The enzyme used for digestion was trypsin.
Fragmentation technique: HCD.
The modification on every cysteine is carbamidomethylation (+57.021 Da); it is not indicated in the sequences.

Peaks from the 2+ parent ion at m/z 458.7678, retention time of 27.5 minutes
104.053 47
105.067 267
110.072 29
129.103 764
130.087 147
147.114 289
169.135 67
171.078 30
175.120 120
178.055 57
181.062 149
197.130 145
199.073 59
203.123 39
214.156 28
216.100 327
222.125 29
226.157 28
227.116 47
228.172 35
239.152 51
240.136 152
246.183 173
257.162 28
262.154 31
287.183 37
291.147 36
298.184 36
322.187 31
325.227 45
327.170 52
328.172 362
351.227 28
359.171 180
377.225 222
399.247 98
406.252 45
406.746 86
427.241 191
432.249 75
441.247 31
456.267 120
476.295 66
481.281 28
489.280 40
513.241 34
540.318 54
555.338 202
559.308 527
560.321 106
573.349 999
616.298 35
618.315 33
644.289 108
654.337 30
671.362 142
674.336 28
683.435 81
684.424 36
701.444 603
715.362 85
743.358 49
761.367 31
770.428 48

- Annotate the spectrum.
  M immonium = 104.053, y1-H2O = 129.103, y1-NH3 = 130.087, y1 = 147.114, internal PV-CO = 169.135, internal PV = 197.130, b2-NH3 = 199.073, b2 = 216.100, internal KP = 226.157, y2-H2O = 228.172, y2 = 246.183, internal QK = 257.162, internal KPV = 325.227, b3-NH3 = 327.170, internal PVM = 328.172, y6^2 = 351.227, y3 = 377.225, y7-NH3^2 = 406.746, internal PVMV = 427.241, b4 = 441.247, internal KPVM = 456.267, y4 = 476.295, b5 = 540.318, y5 = 573.349, b6-NH3 = 654.337, b6 = 671.362, y6-NH3 = 684.424, y6 = 701.444, b7 = 770.428

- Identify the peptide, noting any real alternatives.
  SQKPVMVK
Certainty: 0.99

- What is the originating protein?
  Large ribosomal subunit protein eL28 (RPL28, P46779), residues 120 to 127.

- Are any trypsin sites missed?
  There are none.

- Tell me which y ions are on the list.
  y1, y2, y3, y4, y5 and y6.

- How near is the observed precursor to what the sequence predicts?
  The calculated m/z comes out at 458.7679, for an error of -0.1 ppm.